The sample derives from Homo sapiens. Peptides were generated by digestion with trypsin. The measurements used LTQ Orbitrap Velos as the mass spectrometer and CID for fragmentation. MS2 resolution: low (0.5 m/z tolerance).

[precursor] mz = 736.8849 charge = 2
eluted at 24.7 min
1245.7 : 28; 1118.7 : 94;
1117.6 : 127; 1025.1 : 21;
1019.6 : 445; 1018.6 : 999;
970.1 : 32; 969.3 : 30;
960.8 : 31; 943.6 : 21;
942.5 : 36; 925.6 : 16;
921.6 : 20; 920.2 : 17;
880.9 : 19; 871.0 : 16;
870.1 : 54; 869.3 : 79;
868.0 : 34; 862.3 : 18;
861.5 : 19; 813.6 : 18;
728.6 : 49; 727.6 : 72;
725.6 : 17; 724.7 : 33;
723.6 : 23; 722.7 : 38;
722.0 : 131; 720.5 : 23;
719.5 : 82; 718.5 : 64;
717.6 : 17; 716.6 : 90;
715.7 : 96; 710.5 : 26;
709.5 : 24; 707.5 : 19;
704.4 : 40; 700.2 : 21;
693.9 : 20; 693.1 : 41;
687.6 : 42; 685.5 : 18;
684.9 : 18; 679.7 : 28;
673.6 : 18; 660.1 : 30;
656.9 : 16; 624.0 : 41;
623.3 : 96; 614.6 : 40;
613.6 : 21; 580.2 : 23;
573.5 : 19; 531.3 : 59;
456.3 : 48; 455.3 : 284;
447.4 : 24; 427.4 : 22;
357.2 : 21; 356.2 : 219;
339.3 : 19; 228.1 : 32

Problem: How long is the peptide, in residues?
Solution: The peptide has 14 residues.

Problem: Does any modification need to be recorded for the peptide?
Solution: None.

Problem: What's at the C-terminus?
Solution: Lysine, symbol K.

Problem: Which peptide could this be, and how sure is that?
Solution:
1. NLQVPSSSEPSSLK (prob. 99%)

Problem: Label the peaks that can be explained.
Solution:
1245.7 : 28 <y12>; 1118.7 : 94 <y11 isotope>;
1117.6 : 127 <y11>; 1025.1 : 21 <?>;
1019.6 : 445 <y10 isotope>; 1018.6 : 999 <y10>;
970.1 : 32 <?>; 969.3 : 30 <?>;
960.8 : 31 <?>; 943.6 : 21 <b9 isotope>;
942.5 : 36 <b9>; 925.6 : 16 <?>;
921.6 : 20 <y9>; 920.2 : 17 <?>;
880.9 : 19 <?>; 871.0 : 16 <?>;
870.1 : 54 <?>; 869.3 : 79 <?>;
868.0 : 34 <?>; 862.3 : 18 <?>;
861.5 : 19 <?>; 813.6 : 18 <?>;
728.6 : 49 <?>; 727.6 : 72 <?>;
725.6 : 17 <?>; 724.7 : 33 <?>;
723.6 : 23 <?>; 722.7 : 38 <?>;
722.0 : 131 <?>; 720.5 : 23 <?>;
719.5 : 82 <?>; 718.5 : 64 <?>;
717.6 : 17 <?>; 716.6 : 90 <?>;
715.7 : 96 <?>; 710.5 : 26 <?>;
709.5 : 24 <b7-NH3>; 707.5 : 19 <?>;
704.4 : 40 <?>; 700.2 : 21 <?>;
693.9 : 20 <?>; 693.1 : 41 <?>;
687.6 : 42 <?>; 685.5 : 18 <?>;
684.9 : 18 <?>; 679.7 : 28 <?>;
673.6 : 18 <?>; 660.1 : 30 <?>;
656.9 : 16 <?>; 624.0 : 41 <?>;
623.3 : 96 <y12^2+>; 614.6 : 40 <?>;
613.6 : 21 <?>; 580.2 : 23 <?>;
573.5 : 19 <?>; 531.3 : 59 <y5>;
456.3 : 48 <b4 isotope>; 455.3 : 284 <b4>;
447.4 : 24 <?>; 427.4 : 22 <a4>;
357.2 : 21 <b3 isotope>; 356.2 : 219 <b3>;
339.3 : 19 <?>; 228.1 : 32 <b2>